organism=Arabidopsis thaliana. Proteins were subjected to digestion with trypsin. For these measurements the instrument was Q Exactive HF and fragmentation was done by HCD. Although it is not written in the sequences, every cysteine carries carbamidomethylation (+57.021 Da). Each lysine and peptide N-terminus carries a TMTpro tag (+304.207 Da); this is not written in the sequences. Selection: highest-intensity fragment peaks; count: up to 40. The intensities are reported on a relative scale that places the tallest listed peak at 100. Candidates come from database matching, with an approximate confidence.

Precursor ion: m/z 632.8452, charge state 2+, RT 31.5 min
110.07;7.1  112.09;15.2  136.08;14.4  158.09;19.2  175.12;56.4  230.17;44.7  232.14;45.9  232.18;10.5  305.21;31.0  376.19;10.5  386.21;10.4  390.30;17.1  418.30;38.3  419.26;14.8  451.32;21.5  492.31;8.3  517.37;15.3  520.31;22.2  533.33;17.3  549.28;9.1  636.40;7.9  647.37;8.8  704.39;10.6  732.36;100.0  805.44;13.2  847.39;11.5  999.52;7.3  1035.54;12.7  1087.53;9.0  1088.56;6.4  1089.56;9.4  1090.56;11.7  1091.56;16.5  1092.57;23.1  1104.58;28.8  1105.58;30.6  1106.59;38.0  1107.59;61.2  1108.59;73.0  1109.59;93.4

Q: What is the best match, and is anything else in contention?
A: LN[Deamidated]GNTVEGR - very high

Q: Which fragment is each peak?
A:
112.09  immonium R-NH3
158.09  y1-NH3
175.12  y1
232.14  y2
305.21  intact tag
390.30  a1
418.30  b1
533.33  b2
704.39  b4
732.36  y7
805.44  b5
847.39  y8
1090.56  b8

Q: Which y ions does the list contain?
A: y1, y2, y7 and y8.